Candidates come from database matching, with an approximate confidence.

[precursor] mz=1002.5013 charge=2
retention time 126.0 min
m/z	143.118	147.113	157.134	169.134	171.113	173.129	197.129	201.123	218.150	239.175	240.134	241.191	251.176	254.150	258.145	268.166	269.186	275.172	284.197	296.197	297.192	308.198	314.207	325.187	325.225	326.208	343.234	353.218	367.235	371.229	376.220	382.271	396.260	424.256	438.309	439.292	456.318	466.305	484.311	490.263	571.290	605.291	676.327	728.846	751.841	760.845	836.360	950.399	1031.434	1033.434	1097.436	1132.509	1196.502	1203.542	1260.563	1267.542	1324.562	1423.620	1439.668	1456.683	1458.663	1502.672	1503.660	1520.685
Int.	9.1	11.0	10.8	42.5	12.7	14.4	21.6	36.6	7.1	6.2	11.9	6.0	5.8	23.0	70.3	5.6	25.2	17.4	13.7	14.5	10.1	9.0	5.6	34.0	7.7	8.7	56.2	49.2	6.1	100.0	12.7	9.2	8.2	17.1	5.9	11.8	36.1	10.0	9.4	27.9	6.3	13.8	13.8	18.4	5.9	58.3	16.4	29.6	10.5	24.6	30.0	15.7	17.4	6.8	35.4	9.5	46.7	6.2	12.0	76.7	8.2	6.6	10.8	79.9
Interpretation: ISLGLPVGAVM(ox)NC(cam)ADNTGAK
Match confidence: near certain
Mods: oxidation on M11 and carbamidomethylation on C13
Chemical formula: C83H142N24O29S2
Monoisotopic mass: 2002.9816 Da
Explained intensity: 88%
Bonds covered: 18 of 19
Organism: Caenorhabditis elegans
Neutral mass: 2002.988 Da
Residues the ladder does not order: I1-S2
Matched peaks:
- internal-LG-CO, 143.118
- y1, 147.113
- internal-PV-CO, 169.134
- internal-LG, 171.113
- a2, 173.129
- internal-PV, 197.129
- b2, 201.123
- y2, 218.150
- internal-PVG, 254.150
- y3-NH3, 258.145
- internal-GLP, 268.166
- y3, 275.172
- internal-LGL, 284.197
- b3-H2O, 296.197
- b3, 314.207
- internal-PVGA, 325.187
- a4, 343.234
- b4-H2O, 353.218
- internal-GLPV, 367.235
- b4, 371.229
- y4, 376.220
- internal-PVGAV, 424.256
- a5, 456.318
- b5-H2O, 466.305
- b5, 484.311
- y5, 490.263
- internal-PVGAVM(ox), 571.290
- y6, 605.291
- y7, 676.327
- y15-CH4SO^2, 728.846
- y15-H2O^2, 751.841
- y15^2, 760.845
- y8, 836.360
- y9, 950.399
- y10-CH4SO, 1033.434
- y10, 1097.436
- y11-CH4SO, 1132.509
- y11, 1196.502
- y12-CH4SO, 1203.542
- y13-CH4SO, 1260.563
- y12, 1267.542
- y13, 1324.562
- y14, 1423.620
- y15-CH4SO, 1456.683
- y15-H2O, 1502.672
- y15-NH3, 1503.660
- y15, 1520.685

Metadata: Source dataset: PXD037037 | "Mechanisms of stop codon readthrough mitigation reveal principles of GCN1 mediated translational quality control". Species listed for the study: Caenorhabditis elegans and Homo sapiens. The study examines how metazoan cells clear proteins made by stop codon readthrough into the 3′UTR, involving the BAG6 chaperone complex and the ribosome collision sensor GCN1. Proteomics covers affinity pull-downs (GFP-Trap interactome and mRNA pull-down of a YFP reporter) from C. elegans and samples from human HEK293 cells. The digesting enzyme was trypsin. How were the spectra acquired? On Q Exactive HF, using HCD.